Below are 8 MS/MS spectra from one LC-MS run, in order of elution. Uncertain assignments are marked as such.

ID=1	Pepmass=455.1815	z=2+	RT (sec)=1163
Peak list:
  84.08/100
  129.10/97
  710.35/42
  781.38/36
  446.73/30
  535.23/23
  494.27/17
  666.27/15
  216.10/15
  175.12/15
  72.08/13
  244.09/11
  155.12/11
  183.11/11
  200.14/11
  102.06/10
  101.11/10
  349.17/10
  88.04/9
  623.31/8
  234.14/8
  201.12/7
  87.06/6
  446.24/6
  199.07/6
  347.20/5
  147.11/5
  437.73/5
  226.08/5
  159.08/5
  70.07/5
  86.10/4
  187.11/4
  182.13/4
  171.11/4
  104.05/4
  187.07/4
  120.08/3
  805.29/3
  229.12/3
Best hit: NEMGEC(+71.04)R
Certainty: fairly confident
Precursor error: +0.5 ppm; Measured neutral mass: 908.348 Da; Order taken from the database: N1-E2, G4-E5
Matched peaks:
ion	m/z
y4	535.23
y5	666.27
a2	216.10
y1	175.12
b2	244.09
immonium E	102.06
y2	349.17
a1	87.06
b2-H2O	226.08
immonium M	104.05

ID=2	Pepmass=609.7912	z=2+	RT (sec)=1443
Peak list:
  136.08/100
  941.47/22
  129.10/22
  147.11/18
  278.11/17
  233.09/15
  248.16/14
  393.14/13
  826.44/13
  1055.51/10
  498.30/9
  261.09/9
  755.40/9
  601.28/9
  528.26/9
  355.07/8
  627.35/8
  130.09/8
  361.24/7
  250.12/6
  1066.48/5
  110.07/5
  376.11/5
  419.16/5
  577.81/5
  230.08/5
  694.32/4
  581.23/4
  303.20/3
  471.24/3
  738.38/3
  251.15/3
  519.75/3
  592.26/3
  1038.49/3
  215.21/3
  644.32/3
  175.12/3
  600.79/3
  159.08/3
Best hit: YNDAQEHLTK
Certainty: confident
Precursor error: +0.1 ppm; Source protein: Extrinsic protein in photosystem II (Esi_0099_0089, D8LUC2); Location: 199-208; Protein's organism: Ectocarpus siliculosus; Measured neutral mass: 1217.568 Da; Peptide ends: one end was not made by the enzyme; Order taken from the database: none
Matched peaks:
ion	m/z
immonium Y	136.08
y8	941.47
y1-H2O	129.10
y1	147.11
b2	278.11
y2	248.16
b3	393.14
y7	826.44
y9	1055.51
y4	498.30
b2-NH3	261.09
y6	755.40
prec-NH3^2+	601.28
y9^2+	528.26
y5	627.35
y1-NH3	130.09
y3	361.24
a2	250.12
immonium H	110.07
b3-NH3	376.11
internal ND	230.08
y8^2+	471.24
y6-NH3	738.38
internal HL	251.15
y9-NH3^2+	519.75
y9-NH3	1038.49

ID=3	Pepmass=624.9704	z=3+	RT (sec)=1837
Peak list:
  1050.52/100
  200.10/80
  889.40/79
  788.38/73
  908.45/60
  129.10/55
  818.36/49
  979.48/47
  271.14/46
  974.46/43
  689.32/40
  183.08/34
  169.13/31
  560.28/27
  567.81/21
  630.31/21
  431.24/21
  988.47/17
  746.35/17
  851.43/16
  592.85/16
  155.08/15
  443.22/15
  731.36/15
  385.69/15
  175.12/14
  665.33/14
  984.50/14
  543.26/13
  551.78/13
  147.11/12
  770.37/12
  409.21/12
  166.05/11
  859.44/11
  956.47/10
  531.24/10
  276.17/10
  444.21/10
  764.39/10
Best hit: KEGD(+14.02)SVTGPVAEEEQQR
Certainty: tentative
Other contenders: KE(+14.02)GDSVTGPVAEEEQQR, doubtful
The fragments leave the site open.
Source protein: HTH La-type RNA-binding domain-containing protein (Esi_0028_0159, D8LK53); Location: 282-298; Protein's organism: Ectocarpus siliculosus; Measured neutral mass: 1871.889 Da
Matched peaks (top candidate):
ion	m/z
y7	889.40
b8	788.38
y6	818.36
y5	689.32
y4	560.28
b6	630.31
y3	431.24
y8	988.47
b9^2+	443.22
b7	731.36
b8-H2O^2+	385.69
y1	175.12
b10	984.50
y9^2+	543.26
b8-H2O	770.37
b5	531.24
b4	444.21

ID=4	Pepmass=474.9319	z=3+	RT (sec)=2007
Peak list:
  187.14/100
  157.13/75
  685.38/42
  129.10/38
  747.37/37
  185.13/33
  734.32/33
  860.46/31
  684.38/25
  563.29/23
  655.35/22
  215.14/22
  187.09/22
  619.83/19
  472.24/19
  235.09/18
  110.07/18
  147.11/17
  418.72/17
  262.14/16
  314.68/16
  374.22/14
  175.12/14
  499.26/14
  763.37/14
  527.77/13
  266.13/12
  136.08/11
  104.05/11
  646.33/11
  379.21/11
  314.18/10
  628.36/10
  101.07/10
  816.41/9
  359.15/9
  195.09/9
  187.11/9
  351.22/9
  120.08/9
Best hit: LAIAGHLTQQNTR
Certainty: confident
Precursor error: -0.0 ppm; Measured neutral mass: 1421.774 Da; Peptide ends: one end was not made by the enzyme; Order taken from the database: Q9-T12
Matched peaks:
ion	m/z
a2	157.13
y6	747.37
b2	185.13
y7	860.46
y10^2+	563.29
y12^2+	655.35
y11^2+	619.83
immonium H	110.07
y1	175.12
y8^2+	499.26
y9^2+	527.77
internal AGH	266.13
y5	646.33
internal IAGH	379.21
immonium Q	101.07

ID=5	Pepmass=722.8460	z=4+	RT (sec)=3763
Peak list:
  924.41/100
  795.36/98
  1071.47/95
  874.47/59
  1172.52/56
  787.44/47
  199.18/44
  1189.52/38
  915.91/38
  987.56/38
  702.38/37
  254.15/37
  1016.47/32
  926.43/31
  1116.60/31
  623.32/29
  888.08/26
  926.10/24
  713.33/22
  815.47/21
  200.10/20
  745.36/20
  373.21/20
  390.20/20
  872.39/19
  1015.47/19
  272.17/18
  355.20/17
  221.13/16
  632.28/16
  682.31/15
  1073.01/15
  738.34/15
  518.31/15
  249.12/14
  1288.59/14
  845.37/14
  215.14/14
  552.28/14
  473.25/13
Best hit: LLDEHHLSISGGGFHVC(+71.04)GLYYEGGEK
Certainty: tentative
Measured neutral mass: 2887.355 Da
Matched peaks:
ion	m/z
a2	199.18
y10	1189.52
y17^2+	915.91
y24^3+	888.08
y12^2+	713.33
b6	745.36
y4	390.20
y16^2+	872.39
y9	1015.47
y6	682.31
b6^3+	249.12
y11	1288.59
y7	845.37
b8^2+	473.25

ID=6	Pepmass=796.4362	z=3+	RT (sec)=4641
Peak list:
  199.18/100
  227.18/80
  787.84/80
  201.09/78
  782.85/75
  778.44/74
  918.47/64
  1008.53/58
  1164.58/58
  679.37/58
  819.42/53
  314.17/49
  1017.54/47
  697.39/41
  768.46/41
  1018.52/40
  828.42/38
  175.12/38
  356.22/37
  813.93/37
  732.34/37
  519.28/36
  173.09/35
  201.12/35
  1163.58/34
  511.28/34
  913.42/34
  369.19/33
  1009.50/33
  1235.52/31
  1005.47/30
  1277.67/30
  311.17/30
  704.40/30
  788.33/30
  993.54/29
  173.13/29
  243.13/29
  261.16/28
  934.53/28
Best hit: LLEYIKPDFIHVMQDGQIVK with an M+1 precursor
Certainty: leaning
Measured neutral mass: 2386.287 Da (M+1 peak)
Matched peaks:
ion	m/z
a2	199.18
b2	227.18
y8	918.47
y9	1017.54
b3	356.22
y14^2+	813.93
b4	519.28
y16^2+	934.53

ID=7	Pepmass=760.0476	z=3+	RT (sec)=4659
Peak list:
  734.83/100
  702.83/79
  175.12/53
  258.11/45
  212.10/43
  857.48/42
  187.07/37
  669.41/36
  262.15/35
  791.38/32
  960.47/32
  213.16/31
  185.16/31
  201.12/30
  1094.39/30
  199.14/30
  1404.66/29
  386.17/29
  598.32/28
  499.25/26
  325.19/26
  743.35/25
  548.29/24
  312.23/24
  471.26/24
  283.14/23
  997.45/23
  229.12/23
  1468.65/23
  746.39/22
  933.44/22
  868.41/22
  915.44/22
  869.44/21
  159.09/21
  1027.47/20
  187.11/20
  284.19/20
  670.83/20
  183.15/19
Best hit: GAGEAIVVLPNLM(+15.99)EMQM(+31.99)ALSR
Certainty: doubtful
Other contenders: GAGEAIVVLPNLM(+15.99)EM(+31.99)QMALSR, doubtful
The fragments leave the site open.
Measured neutral mass: 2277.121 Da
Matched peaks (top candidate):
ion	m/z
y12^2+	734.83
y12-CH4SO^2+	702.83
y1	175.12
internal AGE	258.11
y2	262.15
y13^2+	791.38
y12-CH4SO	1404.66
b5	386.17
b7	598.32
b6	499.25
internal LPN	325.19
internal IVV	312.23
a6	471.26
y8	997.45
y12	1468.65
y7	868.41

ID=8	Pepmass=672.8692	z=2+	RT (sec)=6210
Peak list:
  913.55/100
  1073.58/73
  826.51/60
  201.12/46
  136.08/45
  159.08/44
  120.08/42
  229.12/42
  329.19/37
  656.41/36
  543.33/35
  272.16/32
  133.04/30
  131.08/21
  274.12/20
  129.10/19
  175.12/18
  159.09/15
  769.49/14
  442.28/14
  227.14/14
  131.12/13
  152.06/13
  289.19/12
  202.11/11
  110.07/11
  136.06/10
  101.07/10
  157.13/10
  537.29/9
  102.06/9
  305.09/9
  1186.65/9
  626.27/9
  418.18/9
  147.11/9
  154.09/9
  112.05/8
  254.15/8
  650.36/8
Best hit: SALC(+57.02)SGLLTIGPR
Certainty: confident
Precursor error: +0.5 ppm; Source protein: ATP-citrate synthase (Esi_0175_0014, D7FN48); Location: 923-935; Protein's organism: Ectocarpus siliculosus; Measured neutral mass: 1343.724 Da; Peptide ends: one end was not made by the enzyme; Order taken from the database: S1-A2
Matched peaks:
ion	m/z
y9	913.55
b11	1073.58
y8	826.51
b2	159.08
y3	329.19
y6	656.41
y5	543.33
b3	272.16
immonium C(cam)	133.04
a2	131.08
internal LC(+57.02)	274.12
y1	175.12
y7	769.49
y4	442.28
y10^2+	537.29
internal C(+57.02)SG	305.09
y11	1186.65
internal LC(+57.02)SG	418.18
b3-H2O	254.15

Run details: Organism(s): Ectocarpus siliculosus. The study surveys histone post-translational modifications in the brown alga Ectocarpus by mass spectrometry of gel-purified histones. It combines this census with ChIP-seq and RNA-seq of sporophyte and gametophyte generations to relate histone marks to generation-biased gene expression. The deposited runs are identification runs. The proteins had been digested by trypsin. Data were collected with HCD fragmentation on Q Exactive HF-X.